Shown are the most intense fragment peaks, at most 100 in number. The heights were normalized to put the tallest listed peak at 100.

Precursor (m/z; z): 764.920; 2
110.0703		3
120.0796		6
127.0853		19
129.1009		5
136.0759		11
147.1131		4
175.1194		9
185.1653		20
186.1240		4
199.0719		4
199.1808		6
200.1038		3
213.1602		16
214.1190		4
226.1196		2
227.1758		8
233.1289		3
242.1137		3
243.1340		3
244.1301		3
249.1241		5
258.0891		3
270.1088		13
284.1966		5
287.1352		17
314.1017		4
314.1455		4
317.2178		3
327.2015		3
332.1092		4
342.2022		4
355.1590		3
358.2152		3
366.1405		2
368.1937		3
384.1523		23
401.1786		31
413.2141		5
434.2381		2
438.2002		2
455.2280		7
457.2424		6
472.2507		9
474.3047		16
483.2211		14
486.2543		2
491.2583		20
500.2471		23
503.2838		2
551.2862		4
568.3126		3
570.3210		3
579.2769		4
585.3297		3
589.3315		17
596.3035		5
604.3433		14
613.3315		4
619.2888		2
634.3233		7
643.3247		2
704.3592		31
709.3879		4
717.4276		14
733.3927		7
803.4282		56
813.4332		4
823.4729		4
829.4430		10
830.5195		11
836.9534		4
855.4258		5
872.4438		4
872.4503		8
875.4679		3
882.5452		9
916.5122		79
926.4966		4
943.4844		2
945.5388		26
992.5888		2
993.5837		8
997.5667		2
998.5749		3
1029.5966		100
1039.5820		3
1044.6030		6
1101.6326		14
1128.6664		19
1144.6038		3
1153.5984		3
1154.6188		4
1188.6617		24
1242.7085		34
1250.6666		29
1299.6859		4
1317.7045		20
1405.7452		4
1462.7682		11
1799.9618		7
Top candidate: DK(carb)NVLLVDDSIVR
Match confidence: good
Formula: C65H113N19O23; Monoisotopic mass: 1527.8257 Da; Explained intensity: 55%; Bonds covered: 9 of 12; From protein: Amidophosphoribosyltransferase (purF, A0A2T4XWX2); Stretches of unproven order: D1-K2, S10-V12
Interpreted peaks: y(1) at 175.1194, internal VL-CO at 185.1653, internal NV-CO at 186.1240, internal LL-CO at 199.1808, internal VL at 213.1602, internal NV at 214.1190, internal LL at 227.1758, b(2)-NH3 at 270.1088, b(2) at 287.1352, internal NVL at 327.2015, b(3)-NH3 at 384.1523, b(3) at 401.1786, a(4) at 472.2507, y(4) at 474.3047, b(4)-NH3 at 483.2211, b(4) at 500.2471, y(5) at 589.3315, b(5)-NH3 at 596.3035, b(5) at 613.3315, y(6) at 704.3592, b(6)-NH3 at 709.3879, y(7) at 803.4282, y(8) at 916.5122, y(9) at 1029.5966, y(10) at 1128.6664, y(11) at 1242.7085

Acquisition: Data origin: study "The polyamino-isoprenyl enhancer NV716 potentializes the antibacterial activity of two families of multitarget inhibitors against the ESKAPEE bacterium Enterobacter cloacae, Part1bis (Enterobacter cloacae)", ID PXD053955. The sample analysed here came from Enterobacter cloacae. Sample details: strain: ATCC 23355; material: cell lysate; extract: streptavidin enrichment of click-labelled proteins. Protease for the digest: trypsin. Instrument of acquisition: Q Exactive Plus. The software merged each recognised isotope cluster into one peak at charge 1.